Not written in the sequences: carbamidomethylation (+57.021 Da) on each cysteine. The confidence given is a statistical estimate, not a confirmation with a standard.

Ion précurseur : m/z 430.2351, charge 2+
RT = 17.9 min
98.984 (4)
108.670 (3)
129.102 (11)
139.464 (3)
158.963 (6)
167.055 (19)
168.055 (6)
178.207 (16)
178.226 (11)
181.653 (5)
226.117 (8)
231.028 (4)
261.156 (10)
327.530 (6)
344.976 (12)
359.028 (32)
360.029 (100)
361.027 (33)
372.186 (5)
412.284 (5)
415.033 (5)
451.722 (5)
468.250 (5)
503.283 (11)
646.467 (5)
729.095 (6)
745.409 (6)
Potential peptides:
  KNNLENK	high, 90%
Mods: none | Calculated monoisotopic mass: 858.4559 Da | Error: -0.3 ppm | Matched intensity: 13%
Annotation: y2 +NK (261.156); y4 +LE (503.283); y1-H2O (129.102); y3-H2O (372.186); b2-NH3 (226.117)

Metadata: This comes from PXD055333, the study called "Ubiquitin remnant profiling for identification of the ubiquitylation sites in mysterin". Species: Homo sapiens. Experimental condition: strain: HEK293T; material: cells; genotype: mysterin wild type overexpression; extract: K-ε-GG ubiquitin remnant peptide enrichment. Protein digestion was performed with trypsin. Instrument: Orbitrap Fusion Lumos; fragmentation: HCD.